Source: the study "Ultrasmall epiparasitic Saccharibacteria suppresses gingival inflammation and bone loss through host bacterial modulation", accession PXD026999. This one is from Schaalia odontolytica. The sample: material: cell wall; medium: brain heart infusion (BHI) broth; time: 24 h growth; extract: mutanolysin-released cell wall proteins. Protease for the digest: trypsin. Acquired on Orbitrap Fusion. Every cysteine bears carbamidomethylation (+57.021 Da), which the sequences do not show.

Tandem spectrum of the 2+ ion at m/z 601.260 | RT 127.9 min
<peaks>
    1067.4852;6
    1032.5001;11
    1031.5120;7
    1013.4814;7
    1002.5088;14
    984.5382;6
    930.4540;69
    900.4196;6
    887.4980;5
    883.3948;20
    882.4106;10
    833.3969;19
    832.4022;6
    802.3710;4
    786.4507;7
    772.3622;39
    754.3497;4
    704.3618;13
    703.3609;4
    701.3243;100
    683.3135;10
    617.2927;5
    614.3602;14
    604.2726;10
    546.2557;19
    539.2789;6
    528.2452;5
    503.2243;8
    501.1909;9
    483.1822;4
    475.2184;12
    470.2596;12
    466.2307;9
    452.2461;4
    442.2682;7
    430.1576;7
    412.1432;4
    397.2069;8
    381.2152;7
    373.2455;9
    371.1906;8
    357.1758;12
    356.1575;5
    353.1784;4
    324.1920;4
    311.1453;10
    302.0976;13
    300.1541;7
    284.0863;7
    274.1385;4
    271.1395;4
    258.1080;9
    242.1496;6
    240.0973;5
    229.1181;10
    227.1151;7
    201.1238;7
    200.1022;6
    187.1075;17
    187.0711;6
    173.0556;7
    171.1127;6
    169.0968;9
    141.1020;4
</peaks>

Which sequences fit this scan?
DGEQAPTFEAH
Confidence in the match: 99%

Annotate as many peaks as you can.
{"b2": 173.0556, "y2": 227.1151, "b3-H2O": 284.0863, "b3": 302.0976, "y3": 356.1575, "b4-H2O": 412.1432, "b4": 430.1576, "PTFE internal": 475.2184, "b5-H2O": 483.1822, "b5": 501.1909, "y4": 503.2243, "PTFEA internal": 546.2557, "y5": 604.2726, "y6-H2O": 683.3135, "y6": 701.3243, "y7-H2O": 754.3497, "y7": 772.3622, "y8-H2O": 882.4106, "y8-NH3": 883.3948, "y8": 900.4196}

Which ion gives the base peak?
Assignment for m/z 701.3243: y6, i.e. the last 6 residues (PTFEAH), charge 1+.

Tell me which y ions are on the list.
y2, y3, y4, y5, y6, y7 and y8.

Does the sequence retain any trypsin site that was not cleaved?
No missed cleavages.